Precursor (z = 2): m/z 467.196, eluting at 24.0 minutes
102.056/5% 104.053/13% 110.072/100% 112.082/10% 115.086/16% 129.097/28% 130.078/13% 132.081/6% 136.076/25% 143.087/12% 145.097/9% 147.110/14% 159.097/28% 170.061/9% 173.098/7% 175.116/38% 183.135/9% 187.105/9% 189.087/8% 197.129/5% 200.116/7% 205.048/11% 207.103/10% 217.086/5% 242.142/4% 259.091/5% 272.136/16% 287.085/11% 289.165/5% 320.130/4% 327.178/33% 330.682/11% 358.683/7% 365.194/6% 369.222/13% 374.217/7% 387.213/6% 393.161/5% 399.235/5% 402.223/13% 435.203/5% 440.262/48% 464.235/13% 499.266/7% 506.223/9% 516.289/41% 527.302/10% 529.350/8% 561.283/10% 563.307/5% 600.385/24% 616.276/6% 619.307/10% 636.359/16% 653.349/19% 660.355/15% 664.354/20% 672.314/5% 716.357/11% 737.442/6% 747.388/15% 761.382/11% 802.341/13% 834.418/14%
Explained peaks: 104.053 is Imm-M, 110.072 is Imm-H, 175.116 is y1, 272.136 is y2-NH3, 289.165 is y2, 327.178 is y5²⁺, 365.194 is int HNI, 393.161 is y6-NH3²⁺, 499.266 is y4-NH3, 516.289 is y4, 653.349 is y5, 802.341 is y6
Matches:
* MC[Methylthio]HNINR (98%)
Modified residues: methylthio (MMTS) blocking on C2
Elemental formula: C35H60N14O10S3
Backbone bonds with an ion: 5 of 6
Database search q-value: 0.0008
Residues the ladder does not order: N4-I5
Probably co-isolated: VSSPVTSEK, 2+, precursor 467.25. Ions: 464.235 is y4, 563.307 is y5, 660.355 is y6, 747.388 is y7, 834.418 is y8

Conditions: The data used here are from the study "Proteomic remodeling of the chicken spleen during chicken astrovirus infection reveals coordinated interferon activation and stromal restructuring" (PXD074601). Material from Gallus gallus was analysed. Conditions of this sample: strain: specific-pathogen-free White Leghorn; material: spleen; time: 4 days post-infection. Proteins were cut into peptides with trypsin. Tandem mass spectra were obtained on Q Exactive.